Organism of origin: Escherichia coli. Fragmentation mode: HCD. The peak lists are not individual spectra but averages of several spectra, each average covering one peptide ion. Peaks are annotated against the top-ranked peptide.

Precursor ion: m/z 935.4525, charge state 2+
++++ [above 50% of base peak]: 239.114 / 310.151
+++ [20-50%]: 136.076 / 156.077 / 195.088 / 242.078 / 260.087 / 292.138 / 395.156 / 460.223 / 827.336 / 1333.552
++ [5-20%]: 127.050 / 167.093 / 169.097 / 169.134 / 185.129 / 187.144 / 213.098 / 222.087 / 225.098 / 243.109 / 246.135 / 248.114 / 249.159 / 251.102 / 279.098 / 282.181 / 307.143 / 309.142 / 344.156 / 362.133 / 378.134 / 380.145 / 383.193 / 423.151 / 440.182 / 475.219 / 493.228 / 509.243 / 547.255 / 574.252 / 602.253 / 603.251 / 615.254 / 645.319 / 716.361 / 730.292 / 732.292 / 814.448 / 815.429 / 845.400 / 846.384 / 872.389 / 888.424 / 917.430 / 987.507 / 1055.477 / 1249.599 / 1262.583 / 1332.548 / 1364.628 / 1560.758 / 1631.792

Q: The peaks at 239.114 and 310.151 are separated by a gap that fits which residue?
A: For a gap of 71.037, the match is alanine (A), with residue mass 71.037.

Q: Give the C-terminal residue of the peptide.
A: It is histidine (H).

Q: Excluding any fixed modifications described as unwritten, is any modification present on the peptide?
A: No modification to report.

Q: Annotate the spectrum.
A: y1 +H (156.077), y2 +S (243.109), y3 +T (344.156), y6 +STI (645.319), y7 +A (716.361), y8 +V (815.429), y10 +TA (987.507), y12 +FD (1249.599), y13 +D (1364.628), y15 +PV (1560.758), y16 +A (1631.792), b2 +TH (239.114), b3 +A (310.151), b10 (1055.477), y2-H2O (225.098), b3-H2O (292.138), DFD internal (378.134), APVD internal (383.193), PVDFD internal (574.252)

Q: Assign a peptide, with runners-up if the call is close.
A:
1. THAPVDFDTAVASTITSH, 0.99

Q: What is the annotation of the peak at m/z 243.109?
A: That peak, m/z 243.109, is y2: the last 2 residues (SH), charge 1+.

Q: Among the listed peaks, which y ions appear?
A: y1, y2, y3, y6, y7, y8, y10, y12, y13, y15 and y16.

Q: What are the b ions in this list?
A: b2, b3 and b10.